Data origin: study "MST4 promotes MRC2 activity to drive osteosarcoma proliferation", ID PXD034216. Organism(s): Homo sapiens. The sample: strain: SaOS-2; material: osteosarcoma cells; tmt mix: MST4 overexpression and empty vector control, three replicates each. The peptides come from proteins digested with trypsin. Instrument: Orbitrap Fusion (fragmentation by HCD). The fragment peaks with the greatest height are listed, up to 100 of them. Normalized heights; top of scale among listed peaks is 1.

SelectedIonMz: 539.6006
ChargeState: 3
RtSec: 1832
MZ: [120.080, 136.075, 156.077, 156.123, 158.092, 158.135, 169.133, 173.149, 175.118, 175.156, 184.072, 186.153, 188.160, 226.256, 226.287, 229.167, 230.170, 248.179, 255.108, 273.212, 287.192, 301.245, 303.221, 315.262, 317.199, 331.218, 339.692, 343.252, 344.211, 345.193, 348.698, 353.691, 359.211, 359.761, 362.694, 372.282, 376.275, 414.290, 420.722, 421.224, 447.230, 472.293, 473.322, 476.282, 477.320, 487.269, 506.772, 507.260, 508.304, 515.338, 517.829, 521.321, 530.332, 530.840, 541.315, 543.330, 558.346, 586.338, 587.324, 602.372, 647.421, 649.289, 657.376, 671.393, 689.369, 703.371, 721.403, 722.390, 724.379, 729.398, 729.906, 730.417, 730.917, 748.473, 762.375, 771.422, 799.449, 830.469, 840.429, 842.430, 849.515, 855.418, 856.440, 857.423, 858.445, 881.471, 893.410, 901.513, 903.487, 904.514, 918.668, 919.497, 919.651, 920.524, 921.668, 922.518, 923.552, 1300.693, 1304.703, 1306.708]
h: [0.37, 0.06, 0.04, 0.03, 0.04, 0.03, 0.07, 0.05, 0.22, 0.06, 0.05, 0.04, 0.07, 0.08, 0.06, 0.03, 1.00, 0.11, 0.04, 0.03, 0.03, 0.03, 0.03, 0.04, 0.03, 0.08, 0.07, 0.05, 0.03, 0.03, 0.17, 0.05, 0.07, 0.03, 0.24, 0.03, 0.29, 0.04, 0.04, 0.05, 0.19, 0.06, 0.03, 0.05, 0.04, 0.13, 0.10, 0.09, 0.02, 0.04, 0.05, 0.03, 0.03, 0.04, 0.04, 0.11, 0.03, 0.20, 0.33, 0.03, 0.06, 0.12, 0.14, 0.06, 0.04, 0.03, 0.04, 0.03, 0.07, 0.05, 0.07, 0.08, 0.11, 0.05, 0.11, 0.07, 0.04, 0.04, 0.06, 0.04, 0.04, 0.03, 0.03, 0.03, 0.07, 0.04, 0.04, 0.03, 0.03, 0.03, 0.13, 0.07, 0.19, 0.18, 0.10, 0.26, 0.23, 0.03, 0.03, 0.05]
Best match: (tmt)-ELN(deam)HMLSDTGNR
Confidence in the match: 0.95
Formula: C63[13C]4H110N19[15N]O24S
Monoisotopic mass: 1615.7827 Da
Explained intensity: 31%
Species: Homo sapiens
Observed mass: 1615.780 Da
Residues whose order the peaks leave open: S7-D8, T9-N11
Ions assigned: y1-NH3 at 158.092, y1 at 175.118, intact tag at 230.170, a1 at 331.218, b4-H2O++ at 353.691, b1 at 359.211, b4++ at 362.694, y4 at 447.230, b2 at 472.293, b3 at 587.324, y6 at 649.289, b4 at 724.379, y7 at 762.375, b5 at 855.418, y8 at 893.410